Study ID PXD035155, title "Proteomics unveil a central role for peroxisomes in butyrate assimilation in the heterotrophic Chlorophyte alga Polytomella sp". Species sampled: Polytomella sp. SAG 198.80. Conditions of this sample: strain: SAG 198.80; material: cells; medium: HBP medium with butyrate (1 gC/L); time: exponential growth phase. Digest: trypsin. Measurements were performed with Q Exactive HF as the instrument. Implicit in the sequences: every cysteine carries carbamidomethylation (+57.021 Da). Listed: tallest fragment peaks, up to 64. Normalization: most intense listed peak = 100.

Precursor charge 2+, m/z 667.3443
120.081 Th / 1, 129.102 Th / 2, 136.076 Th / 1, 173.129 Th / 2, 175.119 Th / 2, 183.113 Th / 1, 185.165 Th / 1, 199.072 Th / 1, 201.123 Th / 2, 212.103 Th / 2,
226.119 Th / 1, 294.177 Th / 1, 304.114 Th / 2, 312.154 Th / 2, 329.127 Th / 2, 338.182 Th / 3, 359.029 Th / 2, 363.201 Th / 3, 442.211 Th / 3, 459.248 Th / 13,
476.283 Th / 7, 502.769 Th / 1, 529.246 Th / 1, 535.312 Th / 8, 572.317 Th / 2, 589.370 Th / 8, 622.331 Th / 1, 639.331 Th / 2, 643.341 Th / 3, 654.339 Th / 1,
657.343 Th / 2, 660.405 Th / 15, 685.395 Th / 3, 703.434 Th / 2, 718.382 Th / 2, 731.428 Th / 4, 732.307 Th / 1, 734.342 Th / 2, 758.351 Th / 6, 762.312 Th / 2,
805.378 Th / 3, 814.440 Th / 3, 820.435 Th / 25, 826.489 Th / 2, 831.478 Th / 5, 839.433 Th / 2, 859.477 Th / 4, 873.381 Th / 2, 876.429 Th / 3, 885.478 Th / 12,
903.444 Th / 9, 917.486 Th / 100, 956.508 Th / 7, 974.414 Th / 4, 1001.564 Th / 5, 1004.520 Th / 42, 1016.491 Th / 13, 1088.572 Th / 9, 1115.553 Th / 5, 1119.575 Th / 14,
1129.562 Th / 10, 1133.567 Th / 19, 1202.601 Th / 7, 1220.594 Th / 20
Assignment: LSESPCALITSR, probability 99%
Molecular formula: C55H96N16O20S
Matched intensity: 61%
Cleavages seen: 10 of 11
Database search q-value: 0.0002
Protein match: Heat shock protein 90 (PPAR00522_LOCUS21961, A0A7S0YTP6)
Residues: 499-510
Annotated peaks: 173.129 is a(2)+ | 175.119 is y(1)+ | 183.113 is b(2)-H2O+ | 201.123 is b(2)+ | 304.114 is internal-SES | 312.154 is b(3)-H2O+ | 329.127 is internal-PCA | 363.201 is y(3)+ | 442.211 is internal-PCAL | 459.248 is y(8)++ | 476.283 is y(4)+ | 502.769 is y(9)++ | 589.370 is y(5)+ | 660.405 is y(6)+ | 820.435 is y(7)+ | 917.486 is y(8)+ | 1004.520 is y(9)+ | 1115.553 is y(10)-H2O+ | 1133.567 is y(10)+ | 1220.594 is y(11)+
Looks chimeric with: VIYAAELTAQPR (2+), giving 572.317 is y(5)+ | 814.440 is y(7)+ | 885.478 is y(8)+ | 1119.575 is y(10)+